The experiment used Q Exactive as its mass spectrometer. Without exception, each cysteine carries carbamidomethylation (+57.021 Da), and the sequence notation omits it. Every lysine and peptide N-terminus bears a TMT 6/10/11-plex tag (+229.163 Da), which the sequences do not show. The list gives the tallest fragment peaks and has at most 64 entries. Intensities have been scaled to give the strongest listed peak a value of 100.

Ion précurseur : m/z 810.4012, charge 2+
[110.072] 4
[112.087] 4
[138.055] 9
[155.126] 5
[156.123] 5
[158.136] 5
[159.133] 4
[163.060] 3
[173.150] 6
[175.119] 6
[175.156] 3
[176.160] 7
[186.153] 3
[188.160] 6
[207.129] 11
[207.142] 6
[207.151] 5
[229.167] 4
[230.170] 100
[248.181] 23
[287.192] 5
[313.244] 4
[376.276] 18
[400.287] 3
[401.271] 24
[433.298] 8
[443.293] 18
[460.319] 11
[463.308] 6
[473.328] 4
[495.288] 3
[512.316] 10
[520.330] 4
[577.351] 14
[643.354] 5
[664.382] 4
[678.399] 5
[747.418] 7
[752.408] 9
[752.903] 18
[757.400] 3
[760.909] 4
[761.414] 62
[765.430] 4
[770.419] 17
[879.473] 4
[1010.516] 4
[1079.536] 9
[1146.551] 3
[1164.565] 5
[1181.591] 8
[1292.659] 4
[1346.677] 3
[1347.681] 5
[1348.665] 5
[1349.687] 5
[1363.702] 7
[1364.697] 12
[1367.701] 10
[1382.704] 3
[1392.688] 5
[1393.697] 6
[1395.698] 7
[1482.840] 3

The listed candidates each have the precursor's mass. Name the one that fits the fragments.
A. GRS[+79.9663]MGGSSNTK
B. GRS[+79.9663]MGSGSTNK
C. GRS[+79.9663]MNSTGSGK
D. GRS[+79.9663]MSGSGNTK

Pick C, GRS[+79.9663]MNSTGSGK. Compare the matched b and y ions: 7 for A, 6 for B, 10 for C and 5 for D.

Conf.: almost certain
Labelled peaks: imm(R-17) = 112.087, whole tag = 230.170, b1 = 287.192, y1 = 376.276, y2 = 433.298, b2 = 443.293, b3-98 = 512.316, y3 = 520.330, y4 = 577.351, b4-98 = 643.354, y5 = 678.399, y6-18 = 747.418, b5-98 = 757.400, precursor-98^2 = 761.414, y6 = 765.430, y7 = 879.473, y8 = 1010.516, y9-98 = 1079.536, b10-98 = 1146.551